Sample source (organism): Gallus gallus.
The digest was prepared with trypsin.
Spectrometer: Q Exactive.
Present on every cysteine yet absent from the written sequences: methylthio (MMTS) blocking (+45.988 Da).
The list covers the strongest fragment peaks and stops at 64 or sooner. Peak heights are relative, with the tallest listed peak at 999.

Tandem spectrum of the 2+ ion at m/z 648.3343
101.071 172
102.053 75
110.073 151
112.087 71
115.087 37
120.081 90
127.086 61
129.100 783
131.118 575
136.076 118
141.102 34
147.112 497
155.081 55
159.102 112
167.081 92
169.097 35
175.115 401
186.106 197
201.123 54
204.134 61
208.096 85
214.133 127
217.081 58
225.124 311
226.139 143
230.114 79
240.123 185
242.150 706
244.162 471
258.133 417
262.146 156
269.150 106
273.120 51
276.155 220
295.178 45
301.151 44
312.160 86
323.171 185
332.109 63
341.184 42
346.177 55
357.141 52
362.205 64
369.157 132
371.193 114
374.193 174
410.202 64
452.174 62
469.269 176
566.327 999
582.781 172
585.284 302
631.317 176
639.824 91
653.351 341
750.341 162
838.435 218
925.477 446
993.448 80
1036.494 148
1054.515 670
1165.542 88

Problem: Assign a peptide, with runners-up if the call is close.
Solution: LQESGQSPPGAPK - 99%

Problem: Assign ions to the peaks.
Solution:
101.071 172 imm Q
102.053 75 n/a
110.073 151 n/a
112.087 71 n/a
115.087 37 n/a
120.081 90 n/a
127.086 61 internal-PG-CO
129.100 783 n/a
131.118 575 n/a
136.076 118 n/a
141.102 34 internal-AP-CO
147.112 497 y1+
155.081 55 internal-PG
159.102 112 n/a
167.081 92 n/a
169.097 35 internal-AP
175.115 401 n/a
186.106 197 n/a
201.123 54 n/a
204.134 61 n/a
208.096 85 n/a
214.133 127 n/a
217.081 58 internal-ES
225.124 311 b2-NH3+
226.139 143 n/a
230.114 79 n/a
240.123 185 n/a
242.150 706 b2+
244.162 471 y2+
258.133 417 n/a
262.146 156 n/a
269.150 106 n/a
273.120 51 internal-SGQ
276.155 220 n/a
295.178 45 n/a
301.151 44 n/a
312.160 86 n/a
323.171 185 internal-PPGA
332.109 63 n/a
341.184 42 n/a
346.177 55 n/a
357.141 52 n/a
362.205 64 n/a
369.157 132 n/a
371.193 114 b3+
374.193 174 n/a
410.202 64 internal-QSPP
452.174 62 n/a
469.269 176 y5+
566.327 999 y6+
582.781 172 y12-H2O++
585.284 302 n/a
631.317 176 n/a
639.824 91 precursor-NH3++
653.351 341 y7+
750.341 162 n/a
838.435 218 y9+
925.477 446 y10+
993.448 80 n/a
1036.494 148 y11-H2O+
1054.515 670 y11+
1165.542 88 y12-NH3+